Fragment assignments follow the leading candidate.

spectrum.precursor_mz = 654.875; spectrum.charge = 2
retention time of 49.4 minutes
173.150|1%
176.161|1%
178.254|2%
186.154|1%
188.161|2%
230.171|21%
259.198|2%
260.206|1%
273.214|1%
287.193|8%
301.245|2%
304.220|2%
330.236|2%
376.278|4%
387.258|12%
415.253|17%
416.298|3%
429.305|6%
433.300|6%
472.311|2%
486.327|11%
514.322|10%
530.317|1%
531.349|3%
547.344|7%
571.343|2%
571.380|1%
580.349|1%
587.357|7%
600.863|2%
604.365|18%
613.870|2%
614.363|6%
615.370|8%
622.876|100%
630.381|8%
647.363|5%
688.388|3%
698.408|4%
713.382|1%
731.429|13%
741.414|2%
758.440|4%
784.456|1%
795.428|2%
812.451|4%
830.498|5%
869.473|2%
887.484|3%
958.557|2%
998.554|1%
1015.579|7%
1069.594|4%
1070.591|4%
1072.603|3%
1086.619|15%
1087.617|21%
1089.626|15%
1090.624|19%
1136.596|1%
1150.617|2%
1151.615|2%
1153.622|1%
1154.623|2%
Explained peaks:
376.278 → y(1)
433.300 → y(2)
547.344 → y(3)
795.428 → y(5)
287.193 → b(1)
415.253 → b(2)
514.322 → b(3)
615.370 → b(4)
530.317 → y(3)-NH3
630.381 → y(4)-CH4SO
731.429 → y(5)-CH4SO
830.498 → y(6)-CH4SO
958.557 → y(7)-CH4SO
698.408 → b(5)-CH4SO
812.451 → b(6)-CH4SO
869.473 → b(7)-CH4SO
259.198 → a(1)
387.258 → a(2)
486.327 → a(3)
622.876 → precursor-CH4SO++
230.171 → cleaved tag
Ranked matches: {"[+229.1629]-GQVTM[+15.9949]NGK[+229.1629]": "firm"}
Modifications: a TMT 6/10/11-plex tag on the N-terminus, oxidation on M5 and a TMT 6/10/11-plex tag on K8
Monoisotopic mass: 1307.7273 Da
Matched intensity: 57%
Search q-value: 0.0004
Species: Desulfitobacterium hafniense
Precursor neutral mass: 1307.735 Da
Residues the ladder does not order: none

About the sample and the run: Species sampled: Desulfitobacterium hafniense DCB-2. The sample: strain: DCB-2; material: cells; extract: OFF-Gel peptide fraction; fraction: 12. Protein digestion was performed with trypsin. Instrument = Orbitrap Fusion Lumos; fragmentation = HCD.